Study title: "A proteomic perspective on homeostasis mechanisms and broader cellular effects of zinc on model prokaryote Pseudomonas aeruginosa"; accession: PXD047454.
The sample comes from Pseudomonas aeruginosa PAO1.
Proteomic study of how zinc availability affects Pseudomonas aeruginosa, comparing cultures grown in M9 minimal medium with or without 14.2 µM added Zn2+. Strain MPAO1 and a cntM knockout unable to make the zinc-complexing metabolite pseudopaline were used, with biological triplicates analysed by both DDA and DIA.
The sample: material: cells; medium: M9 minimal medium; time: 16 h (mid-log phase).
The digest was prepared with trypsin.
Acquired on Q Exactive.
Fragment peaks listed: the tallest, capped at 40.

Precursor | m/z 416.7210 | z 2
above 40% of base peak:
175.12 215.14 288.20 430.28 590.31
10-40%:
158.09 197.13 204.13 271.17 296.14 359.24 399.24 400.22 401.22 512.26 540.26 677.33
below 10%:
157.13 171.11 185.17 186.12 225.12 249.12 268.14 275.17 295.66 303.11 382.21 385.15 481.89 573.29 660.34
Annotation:
- 175.12: y1+ +R
- 288.20: y2+ +I
- 359.24: y3+ +A
- 430.28: y4+ +A
- 590.31: y5+ +C[+57.0215]
- 295.66: y5++
- 158.09: y1-NH3+
- 271.17: y2-NH3+
- 225.12: b2-H2O+
- 385.15: b3-H2O+
- 215.14: a2+
- 303.11: C[+57.0215]AA internal
Leading candidate: ELC[+57.0215]AAIR (99%)
Modifications: carbamidomethylation on C3
Elemental formula: C34H61N11O11S
Monoisotopic mass: 831.4273 Da
Precursor error: +0.2 ppm
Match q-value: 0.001
Taxon: Pseudomonas aeruginosa
Observed mass: 831.427 Da
Residues whose order the peaks leave open: E1-L2